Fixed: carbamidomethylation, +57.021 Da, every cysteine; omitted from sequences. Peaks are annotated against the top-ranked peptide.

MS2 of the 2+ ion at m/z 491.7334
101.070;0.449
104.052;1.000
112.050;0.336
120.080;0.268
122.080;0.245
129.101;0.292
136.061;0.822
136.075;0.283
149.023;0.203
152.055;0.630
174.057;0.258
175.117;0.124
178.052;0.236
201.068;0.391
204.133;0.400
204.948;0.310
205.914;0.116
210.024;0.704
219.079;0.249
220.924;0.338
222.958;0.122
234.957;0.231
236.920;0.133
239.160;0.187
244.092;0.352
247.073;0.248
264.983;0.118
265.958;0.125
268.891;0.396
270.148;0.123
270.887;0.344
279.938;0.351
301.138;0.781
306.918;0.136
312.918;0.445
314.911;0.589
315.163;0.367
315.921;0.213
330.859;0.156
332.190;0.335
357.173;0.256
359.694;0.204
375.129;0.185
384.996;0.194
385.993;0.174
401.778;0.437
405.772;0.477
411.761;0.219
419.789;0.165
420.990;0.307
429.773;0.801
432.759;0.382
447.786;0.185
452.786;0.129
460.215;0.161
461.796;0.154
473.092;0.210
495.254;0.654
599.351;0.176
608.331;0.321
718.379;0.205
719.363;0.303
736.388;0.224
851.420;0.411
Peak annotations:
104.052  immonium M
495.254  y4
101.070  immonium Q
851.420  y7
204.133  y2
315.163  y3-NH3
332.190  y3
608.331  y5
719.363  y6-NH3
129.101  y1-H2O
136.075  immonium Y
357.173  int(DQL)
219.079  a2
247.073  b2
736.388  y6
375.129  b3
Shortlist:
1. MDQLYQGK [99%]
Modifications: none
Error: -6.8 ppm
Intensity explained: 29%
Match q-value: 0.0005
Neutral mass: 981.452 Da
Order not shown by the fragments: G7-K8

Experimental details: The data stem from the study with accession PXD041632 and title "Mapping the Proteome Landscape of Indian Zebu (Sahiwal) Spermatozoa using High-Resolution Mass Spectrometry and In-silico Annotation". The sample under study is from Bos taurus. The sample: strain: Sahiwal; material: spermatozoa. The proteins underwent trypsin digestion. Instrument = maXis.